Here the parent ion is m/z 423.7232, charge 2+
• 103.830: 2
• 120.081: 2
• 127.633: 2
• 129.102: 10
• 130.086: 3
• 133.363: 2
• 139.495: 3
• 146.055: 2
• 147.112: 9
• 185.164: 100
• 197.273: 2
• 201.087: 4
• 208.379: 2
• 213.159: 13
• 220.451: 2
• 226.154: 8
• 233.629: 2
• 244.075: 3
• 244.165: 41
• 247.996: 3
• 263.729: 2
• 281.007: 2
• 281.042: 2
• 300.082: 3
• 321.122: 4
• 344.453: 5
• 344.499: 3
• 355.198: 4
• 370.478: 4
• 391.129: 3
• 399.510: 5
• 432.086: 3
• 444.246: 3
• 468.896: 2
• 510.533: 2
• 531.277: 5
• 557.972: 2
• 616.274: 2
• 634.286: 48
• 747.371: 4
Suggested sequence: VICSAEPK
Certainty: very strong, 99%
Modifications: none
Chemical formula: C36H63N9O12S
Share of listed intensity explained: 80%
Bonds covered: 6 of 7
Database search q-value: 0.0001
Source protein: Large ribosomal subunit protein bL36 (rpmJ, P0A7Q7)
Residues: 25-32
Matched peaks: 129.102 y(1)-H2O, 130.086 y(1)-NH3, 147.112 y(1), 185.164 a(2), 201.087 internal AE, 213.159 b(2), 226.154 y(2)-H2O, 244.165 y(2), 355.198 y(3)-H2O, 391.129 internal CSAE, 444.246 y(4), 531.277 y(5), 616.274 y(6)-H2O, 634.286 y(6), 747.371 y(7)

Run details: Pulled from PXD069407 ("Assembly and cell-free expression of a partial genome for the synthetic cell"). Cleavage enzyme: trypsin. Source instrument: Q Exactive.